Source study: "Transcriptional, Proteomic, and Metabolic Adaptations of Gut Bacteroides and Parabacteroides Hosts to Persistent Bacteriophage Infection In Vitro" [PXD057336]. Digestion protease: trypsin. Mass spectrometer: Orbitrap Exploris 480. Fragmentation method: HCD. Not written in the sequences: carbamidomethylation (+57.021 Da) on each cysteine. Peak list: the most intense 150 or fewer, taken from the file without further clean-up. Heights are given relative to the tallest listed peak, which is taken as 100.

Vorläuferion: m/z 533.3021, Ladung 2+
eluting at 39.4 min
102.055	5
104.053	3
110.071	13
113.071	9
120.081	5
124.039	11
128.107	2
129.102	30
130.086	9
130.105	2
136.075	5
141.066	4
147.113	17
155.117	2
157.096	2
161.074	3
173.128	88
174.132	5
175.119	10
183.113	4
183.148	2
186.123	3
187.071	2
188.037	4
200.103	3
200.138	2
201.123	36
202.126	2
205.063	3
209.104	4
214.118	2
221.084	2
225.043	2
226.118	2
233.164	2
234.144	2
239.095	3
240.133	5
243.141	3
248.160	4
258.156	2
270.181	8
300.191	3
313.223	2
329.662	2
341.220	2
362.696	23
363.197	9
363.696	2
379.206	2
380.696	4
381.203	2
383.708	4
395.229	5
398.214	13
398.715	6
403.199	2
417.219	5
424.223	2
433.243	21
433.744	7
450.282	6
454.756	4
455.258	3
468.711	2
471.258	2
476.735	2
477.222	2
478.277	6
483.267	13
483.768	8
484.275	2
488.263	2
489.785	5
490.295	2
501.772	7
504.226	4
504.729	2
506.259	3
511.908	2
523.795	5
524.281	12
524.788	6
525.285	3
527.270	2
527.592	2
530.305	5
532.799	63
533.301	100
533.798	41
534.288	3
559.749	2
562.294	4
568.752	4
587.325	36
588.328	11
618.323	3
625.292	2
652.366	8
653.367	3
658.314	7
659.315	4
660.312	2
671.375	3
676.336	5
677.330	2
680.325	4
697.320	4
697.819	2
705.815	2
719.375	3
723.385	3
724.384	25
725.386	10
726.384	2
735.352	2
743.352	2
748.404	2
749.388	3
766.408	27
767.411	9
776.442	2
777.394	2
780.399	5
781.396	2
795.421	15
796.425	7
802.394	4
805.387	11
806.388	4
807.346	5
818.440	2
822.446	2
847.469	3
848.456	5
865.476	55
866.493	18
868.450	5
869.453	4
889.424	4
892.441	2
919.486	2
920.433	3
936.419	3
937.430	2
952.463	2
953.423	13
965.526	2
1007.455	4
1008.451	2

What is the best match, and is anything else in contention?
SIVNKEFTK 0.99

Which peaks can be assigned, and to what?
mz,ion
147.11,y1
248.16,y2
395.23,y3
652.37,y5
766.41,y6
383.71,y6^2
865.48,y7
433.24,y7^2
489.79,y8^2
201.12,b2
300.19,b3
671.38,b6
818.44,b7
919.49,b8
129.10,y1-H2O
130.09,y1-NH3
506.26,y4-H2O
748.40,y6-H2O
749.39,y6-NH3
847.47,y7-H2O
848.46,y7-NH3
183.11,b2-H2O
173.13,a2
533.30,prec^2
186.12,internal-VN-CO
214.12,internal-VN
471.26,internal-VNKE
102.06,imm. E
120.08,imm. F
130.11,y1-H2O isotope
174.13,a2 isotope
202.13,b2 isotope
433.74,y7^2 isotope
533.80,prec^2 isotope
653.37,y5 isotope
767.41,y6 isotope
Probable co-eluting peptide: GM[Oxidation]GSLEAMENGSKDR [z=3] - y1 175.12, b2 205.06, y5 562.29, y6 676.34, y8 936.42, y9 1007.46